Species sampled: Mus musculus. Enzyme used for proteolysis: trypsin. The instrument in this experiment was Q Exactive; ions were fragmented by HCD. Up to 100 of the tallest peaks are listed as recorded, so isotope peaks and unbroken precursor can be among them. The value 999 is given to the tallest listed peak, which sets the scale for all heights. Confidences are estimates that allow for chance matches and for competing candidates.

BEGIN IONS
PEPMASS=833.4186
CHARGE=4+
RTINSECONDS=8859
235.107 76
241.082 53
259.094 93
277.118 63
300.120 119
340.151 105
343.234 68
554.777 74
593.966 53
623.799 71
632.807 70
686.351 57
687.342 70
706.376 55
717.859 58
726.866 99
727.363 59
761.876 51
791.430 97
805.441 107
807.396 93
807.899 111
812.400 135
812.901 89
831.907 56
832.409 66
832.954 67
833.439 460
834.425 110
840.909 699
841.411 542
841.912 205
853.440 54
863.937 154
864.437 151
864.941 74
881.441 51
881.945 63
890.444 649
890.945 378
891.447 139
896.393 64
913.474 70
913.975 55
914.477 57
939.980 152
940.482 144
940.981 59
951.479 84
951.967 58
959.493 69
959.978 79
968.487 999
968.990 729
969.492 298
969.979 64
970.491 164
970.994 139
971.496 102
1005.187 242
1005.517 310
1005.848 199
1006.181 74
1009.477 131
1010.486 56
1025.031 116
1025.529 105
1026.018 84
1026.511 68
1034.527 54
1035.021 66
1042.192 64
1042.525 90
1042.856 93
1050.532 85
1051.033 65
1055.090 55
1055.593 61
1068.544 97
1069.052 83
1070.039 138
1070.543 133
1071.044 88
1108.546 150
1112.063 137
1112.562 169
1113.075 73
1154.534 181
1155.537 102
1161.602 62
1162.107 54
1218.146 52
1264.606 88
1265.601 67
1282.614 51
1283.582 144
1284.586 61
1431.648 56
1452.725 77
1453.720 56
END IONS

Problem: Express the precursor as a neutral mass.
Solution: From (m/z − 1.00728) × 4 we get 3329.645 Da.

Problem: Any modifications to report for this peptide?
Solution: Yes, the peptide bears carbamidomethylation on C5.

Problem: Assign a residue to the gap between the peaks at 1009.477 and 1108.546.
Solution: The observed gap, 99.069, agrees with the residue mass of valine (V), 99.068.

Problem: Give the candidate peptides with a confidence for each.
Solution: STEPC(cam)AHLLVSSIGVVGTAEQNRTHSASFFK (0.99)

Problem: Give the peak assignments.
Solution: y18++ at 968.49; y18++ isotope at 968.99; y15++ at 840.91; y16++ at 890.44; y15++ isotope at 841.41; y16++ isotope at 890.95; y28+++ isotope at 1005.52; y18++ 2nd isotope at 969.49; y28+++ at 1005.19; y15++ 2nd isotope at 841.91; y28+++ 2nd isotope at 1005.85; y21++ isotope at 1112.56; y17++ at 939.98; b10 at 1108.55; y17++ isotope at 940.48; y16++ 2nd isotope at 891.45; y21++ at 1112.06; y14++ at 812.40; b9 at 1009.48; b3-H2O at 300.12; y19++ at 1025.03; y19++ isotope at 1025.53; b14++ at 726.87; y20++ at 1068.54; y14++ isotope at 812.90; b12-H2O at 1264.61; y20++ isotope at 1069.05; y18-NH3++ at 959.98; b14 at 1452.73; int. SF at 235.11; y28+++ 3rd isotope at 1006.18; b10++ at 554.78; b12-H2O++ at 632.81; y18-H2O++ at 959.49; b12-H2O isotope at 1265.60; b8 at 896.39; y16-NH3++ at 881.95; y22++ at 1161.60; y17++ 2nd isotope at 940.98; b14++ isotope at 727.36; b14-H2O++ at 717.86; y6 at 686.35; b9 isotope at 1010.49; b14 isotope at 1453.72; y22++ isotope at 1162.11; y16+++ at 593.97; y23++ at 1218.15; y16-H2O++ at 881.44; y13++ at 761.88; b12 at 1282.61

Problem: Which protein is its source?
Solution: D-dopachrome decarboxylase (Ddt, O35215), residues 53 to 83 (other genes whose proteins hold it: 1).

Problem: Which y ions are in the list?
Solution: y6, y13, y14, y15, y16, y17, y18, y19, y20, y21, y22, y23 and y28.